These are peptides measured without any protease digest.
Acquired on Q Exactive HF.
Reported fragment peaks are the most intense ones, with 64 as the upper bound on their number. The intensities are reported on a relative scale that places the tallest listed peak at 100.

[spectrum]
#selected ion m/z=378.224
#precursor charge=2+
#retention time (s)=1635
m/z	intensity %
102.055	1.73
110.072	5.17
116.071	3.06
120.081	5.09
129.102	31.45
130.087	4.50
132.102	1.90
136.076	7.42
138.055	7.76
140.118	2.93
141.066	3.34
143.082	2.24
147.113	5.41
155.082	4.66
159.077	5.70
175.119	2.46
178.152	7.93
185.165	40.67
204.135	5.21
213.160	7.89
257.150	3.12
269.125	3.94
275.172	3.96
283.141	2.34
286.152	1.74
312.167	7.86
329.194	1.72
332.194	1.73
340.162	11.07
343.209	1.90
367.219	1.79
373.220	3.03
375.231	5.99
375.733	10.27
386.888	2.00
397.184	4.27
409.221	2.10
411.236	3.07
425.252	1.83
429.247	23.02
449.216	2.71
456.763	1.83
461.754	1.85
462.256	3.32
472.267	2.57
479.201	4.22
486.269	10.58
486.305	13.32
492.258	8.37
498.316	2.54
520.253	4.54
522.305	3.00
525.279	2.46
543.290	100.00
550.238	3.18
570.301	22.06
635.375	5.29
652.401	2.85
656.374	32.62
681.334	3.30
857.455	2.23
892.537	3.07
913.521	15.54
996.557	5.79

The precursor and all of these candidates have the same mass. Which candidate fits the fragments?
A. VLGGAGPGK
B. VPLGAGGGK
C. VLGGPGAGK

Option: C; peptide: VLGGPGAGK.

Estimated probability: 0.99
Annotation: y1-H2O at 129.10, y1-NH3 at 130.09, y1 at 147.11, internal GP at 155.08, a2 at 185.17, y2 at 204.14, b2 at 213.16, internal GGPG at 269.13, y3 at 275.17, internal GPGA at 283.14, y4 at 332.19, y5 at 429.25, y6 at 486.27, y7 at 543.29, y8 at 656.37